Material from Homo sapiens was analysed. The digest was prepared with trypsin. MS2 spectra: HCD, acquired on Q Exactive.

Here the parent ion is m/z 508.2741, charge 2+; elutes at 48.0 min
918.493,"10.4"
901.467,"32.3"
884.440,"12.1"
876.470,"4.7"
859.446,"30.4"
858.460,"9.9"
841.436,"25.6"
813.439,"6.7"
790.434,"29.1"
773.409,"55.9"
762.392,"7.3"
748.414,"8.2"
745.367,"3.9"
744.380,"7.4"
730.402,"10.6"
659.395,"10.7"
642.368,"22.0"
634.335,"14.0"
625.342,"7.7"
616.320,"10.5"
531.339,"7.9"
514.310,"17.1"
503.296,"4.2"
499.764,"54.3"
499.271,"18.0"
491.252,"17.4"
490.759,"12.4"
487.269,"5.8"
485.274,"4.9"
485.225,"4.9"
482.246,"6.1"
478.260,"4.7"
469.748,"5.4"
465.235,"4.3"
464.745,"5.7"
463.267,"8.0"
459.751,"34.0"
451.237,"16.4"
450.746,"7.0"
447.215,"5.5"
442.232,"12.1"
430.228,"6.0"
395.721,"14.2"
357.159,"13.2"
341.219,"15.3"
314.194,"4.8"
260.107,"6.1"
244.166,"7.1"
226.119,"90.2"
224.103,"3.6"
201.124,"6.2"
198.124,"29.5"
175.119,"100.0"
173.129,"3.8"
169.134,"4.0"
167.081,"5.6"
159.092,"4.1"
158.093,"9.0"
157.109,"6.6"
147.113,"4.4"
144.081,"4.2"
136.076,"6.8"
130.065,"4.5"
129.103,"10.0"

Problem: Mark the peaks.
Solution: 157.109: y1-H2O; 158.093: y1-NH3; 173.129: int SL-CO; 175.119: y1; 198.124: a2; 201.124: int SL; 226.119: b2; 260.107: int QM; 314.194: y2-NH3; 357.159: b3; 395.721: y6++; 450.746: y7-H2O++; 451.237: y7-NH3++; 459.751: y7++; 499.271: p-H2O++; 499.764: p-NH3++; 514.310: y4-NH3; 531.339: y4; 642.368: y5-NH3; 659.395: y5; 773.409: y6-NH3; 790.434: y6; 813.439: a7; 841.436: b7; 901.467: y7-NH3; 918.493: y7

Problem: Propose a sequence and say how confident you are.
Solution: PQMQSLRR
Estimated confidence: probable, 90%

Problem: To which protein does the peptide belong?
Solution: Beta-crystallin B1 (CRYBB1, P53674), residues 224 to 231.